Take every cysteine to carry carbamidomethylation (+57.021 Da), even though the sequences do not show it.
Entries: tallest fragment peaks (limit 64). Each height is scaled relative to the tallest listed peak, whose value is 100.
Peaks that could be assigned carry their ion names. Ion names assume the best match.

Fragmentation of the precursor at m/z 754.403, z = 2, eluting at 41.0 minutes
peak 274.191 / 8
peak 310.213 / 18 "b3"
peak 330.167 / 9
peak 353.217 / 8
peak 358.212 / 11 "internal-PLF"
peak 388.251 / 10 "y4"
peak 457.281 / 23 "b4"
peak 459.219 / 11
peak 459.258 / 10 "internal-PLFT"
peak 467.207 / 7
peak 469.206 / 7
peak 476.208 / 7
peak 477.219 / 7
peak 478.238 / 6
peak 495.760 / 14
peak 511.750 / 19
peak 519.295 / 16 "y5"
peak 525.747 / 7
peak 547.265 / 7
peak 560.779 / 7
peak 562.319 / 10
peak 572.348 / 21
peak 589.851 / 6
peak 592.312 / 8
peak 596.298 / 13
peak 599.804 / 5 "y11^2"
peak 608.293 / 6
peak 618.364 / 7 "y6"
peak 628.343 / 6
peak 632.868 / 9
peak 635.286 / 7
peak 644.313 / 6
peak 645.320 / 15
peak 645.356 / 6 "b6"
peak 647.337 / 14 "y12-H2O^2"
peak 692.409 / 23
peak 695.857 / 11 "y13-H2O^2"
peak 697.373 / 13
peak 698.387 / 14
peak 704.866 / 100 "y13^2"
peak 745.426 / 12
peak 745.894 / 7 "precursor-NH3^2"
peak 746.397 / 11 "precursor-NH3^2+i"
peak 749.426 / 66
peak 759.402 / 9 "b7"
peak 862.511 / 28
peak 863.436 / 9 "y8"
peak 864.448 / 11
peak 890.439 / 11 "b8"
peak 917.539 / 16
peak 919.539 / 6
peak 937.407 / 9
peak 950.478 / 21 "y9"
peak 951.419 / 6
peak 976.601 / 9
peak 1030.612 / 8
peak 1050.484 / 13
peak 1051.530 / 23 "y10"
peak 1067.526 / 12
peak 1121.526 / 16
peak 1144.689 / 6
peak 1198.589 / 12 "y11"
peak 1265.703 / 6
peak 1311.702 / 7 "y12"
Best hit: VPLFTSNMVMAVAK
Assignment confidence: 0.99
Alternatives: none
Modifications: none | Calculated monoisotopic mass: 1506.7938 Da | Explained intensity: 41% | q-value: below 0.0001 | Observed mass: 1506.791 Da | Residues whose order the peaks leave open: A11-K14

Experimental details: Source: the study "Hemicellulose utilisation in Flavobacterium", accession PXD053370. Sample species: Flavobacterium sp. F52. Experimental condition: strain: DSM2064 (UW101); material: whole cells; medium: minimal A medium with xyloglucan. Digestion of the proteins employed trypsin. The instrument in this experiment was Orbitrap Fusion.